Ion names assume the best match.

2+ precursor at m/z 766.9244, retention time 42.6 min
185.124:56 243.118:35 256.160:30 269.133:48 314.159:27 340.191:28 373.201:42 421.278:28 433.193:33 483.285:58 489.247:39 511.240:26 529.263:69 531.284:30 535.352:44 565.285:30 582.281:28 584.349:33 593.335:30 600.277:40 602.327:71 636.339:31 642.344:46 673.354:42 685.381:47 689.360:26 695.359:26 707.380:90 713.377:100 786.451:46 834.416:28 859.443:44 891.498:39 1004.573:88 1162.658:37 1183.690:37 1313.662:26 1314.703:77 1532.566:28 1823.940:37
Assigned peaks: 636.34 [y6], 707.38 [y7], 891.50 [y9], 1004.57 [y10], 1162.66 [y12], 529.26 [b6], 642.34 [b7], 713.38 [b8], 1183.69 [b13], 1314.70 [b14], 689.36 [y7-H2O], 511.24 [b6-H2O], 695.36 [b8-H2O], 685.38 [a8]
First choice: GALESAIAIATGKMLS
Reliability: firm, 99%
Formula: C66H117N17O22S
Calculated mass: 1531.8280 Da
Bonds covered: 8 of 15
Species: Homo sapiens

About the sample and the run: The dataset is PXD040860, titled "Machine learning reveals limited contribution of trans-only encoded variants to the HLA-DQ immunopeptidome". Taxon: Homo sapiens. Recorded for this sample: run type: fraction series; strain: IHW09013; material: HLA-homozygous B lymphoblastoid cells; medium: RPMI with 15% fetal bovine serum and sodium pyruvate; extract: HLA-DQ-bound peptides (SPVL3 antibody affinity eluate); fraction: RP-HPLC fraction 27. The analysis was done without digesting the sample with a protease. Data were collected on TripleTOF 5600.